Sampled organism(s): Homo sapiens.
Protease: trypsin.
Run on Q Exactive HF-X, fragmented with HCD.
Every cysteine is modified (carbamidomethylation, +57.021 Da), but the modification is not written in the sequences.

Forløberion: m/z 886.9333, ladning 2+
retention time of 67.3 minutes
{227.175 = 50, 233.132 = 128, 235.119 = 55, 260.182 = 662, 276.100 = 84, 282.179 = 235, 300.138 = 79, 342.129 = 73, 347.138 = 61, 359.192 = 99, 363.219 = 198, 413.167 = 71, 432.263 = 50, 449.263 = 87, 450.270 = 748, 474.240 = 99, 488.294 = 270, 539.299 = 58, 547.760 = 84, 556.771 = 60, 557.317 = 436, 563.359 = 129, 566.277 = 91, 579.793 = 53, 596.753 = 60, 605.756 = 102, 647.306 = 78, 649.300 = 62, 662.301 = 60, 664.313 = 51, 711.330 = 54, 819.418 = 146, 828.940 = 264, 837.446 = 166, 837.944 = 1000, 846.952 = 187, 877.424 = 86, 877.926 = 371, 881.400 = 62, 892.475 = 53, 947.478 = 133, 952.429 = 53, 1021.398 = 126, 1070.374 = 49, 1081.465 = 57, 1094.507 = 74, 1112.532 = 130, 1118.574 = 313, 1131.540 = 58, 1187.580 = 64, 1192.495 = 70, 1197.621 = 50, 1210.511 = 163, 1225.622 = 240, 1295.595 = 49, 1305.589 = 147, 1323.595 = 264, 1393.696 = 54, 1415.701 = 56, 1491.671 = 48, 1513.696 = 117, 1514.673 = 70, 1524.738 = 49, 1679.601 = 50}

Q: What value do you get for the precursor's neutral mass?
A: 1771.852 Da. Working: subtract the proton mass 1.00728 from the m/z, then multiply by 2.

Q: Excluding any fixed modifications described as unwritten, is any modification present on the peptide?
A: Yes. Present: a heavy SILAC label on R1, phosphorylation on S5 and a SILAC label on K15.

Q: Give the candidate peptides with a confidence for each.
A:
#1 R(+6)PLDS(ph)PEAEELPAMK(+4) | 99%

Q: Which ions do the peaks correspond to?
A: y2 (282.18) | y4 (450.27) | y5 (563.36) | y8 (892.48) | y10 (1118.57) | y13 (1513.70) | b2 (260.18) | b4 (488.29) | b8 (952.43) | b9 (1081.47) | b10 (1210.51) | b10²⁺ (605.76) | b11 (1323.60) | b11²⁺ (662.30) | b13 (1491.67) | y13-H3PO4 (1415.70) | b5-H3PO4 (557.32) | b10-H3PO4 (1112.53) | b10-H2O (1192.50) | b10-H3PO4²⁺ (556.77) | b10-H2O²⁺ (596.75) | b11-H3PO4 (1225.62) | b11-H2O (1305.59) | b13-H3PO4 (1393.70) | b14-H3PO4 (1524.74) | a11 (1295.60) | p-H3PO4²⁺ (837.94) | p-H2O²⁺ (877.93) | int. PAM (300.14)

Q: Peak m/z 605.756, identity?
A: At m/z 605.756: b10²⁺, corresponding to the first 10 residues (RPLDSPEAEE), charge 2+.

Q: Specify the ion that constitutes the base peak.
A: For m/z 837.944, the assignment is p-H3PO4²⁺: the whole peptide after loss of phosphoric acid.

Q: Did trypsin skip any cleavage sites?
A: None.

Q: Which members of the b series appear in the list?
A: b2, b4, b8, b9, b10, b11 and b13.